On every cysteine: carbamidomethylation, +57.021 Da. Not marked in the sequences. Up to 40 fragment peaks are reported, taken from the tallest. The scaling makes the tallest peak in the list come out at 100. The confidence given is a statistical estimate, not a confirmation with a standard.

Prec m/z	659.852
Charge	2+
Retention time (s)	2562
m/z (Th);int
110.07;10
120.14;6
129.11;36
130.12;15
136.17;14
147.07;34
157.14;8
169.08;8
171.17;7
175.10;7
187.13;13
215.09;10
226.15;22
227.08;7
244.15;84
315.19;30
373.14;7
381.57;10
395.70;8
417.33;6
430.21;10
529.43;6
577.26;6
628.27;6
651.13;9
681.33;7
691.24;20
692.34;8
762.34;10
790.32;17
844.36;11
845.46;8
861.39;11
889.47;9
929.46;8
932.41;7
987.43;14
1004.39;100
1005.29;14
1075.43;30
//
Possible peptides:
* RIFCNVVDAPK (prob. 99%)
Mods: only the fixed ones
Chemical formula: C58H95N17O16S
Monoisotopic mass: 1317.6863 Da
Share of listed intensity explained: 75%
Measured neutral mass: 1317.689 Da
Ion assignments:
m/z 147.07: y1 +K
m/z 244.15: y2 +P
m/z 315.19: y3 +A
m/z 430.21: y4 +D
m/z 628.27: y6 +VV
m/z 417.33: b3 +RIF
m/z 577.26: b4 +C
m/z 691.24: b5 +N
m/z 790.32: b6 +V
m/z 395.70: b6(2+)
m/z 889.47: b7 +V
m/z 1004.39: b8 +D
m/z 1075.43: b9 +A
m/z 226.15: y2-H2O
m/z 987.43: b8-NH3
m/z 129.11: a1
m/z 762.34: a6
m/z 861.39: a7
m/z 651.13: parent-H2O(2+)
m/z 120.14: imm. F
m/z 692.34: b5 13C
m/z 1005.29: b8 13C

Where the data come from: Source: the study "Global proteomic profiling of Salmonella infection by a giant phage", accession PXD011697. The analysed material came from Salmonella phage SPN3US. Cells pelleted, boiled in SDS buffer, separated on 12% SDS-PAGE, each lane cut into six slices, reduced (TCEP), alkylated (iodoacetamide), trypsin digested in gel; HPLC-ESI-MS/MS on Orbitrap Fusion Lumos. Proteins were subjected to digestion with trypsin. Which instrument? Orbitrap Fusion Lumos. Fragment m/z values are accurate only to about 0.5.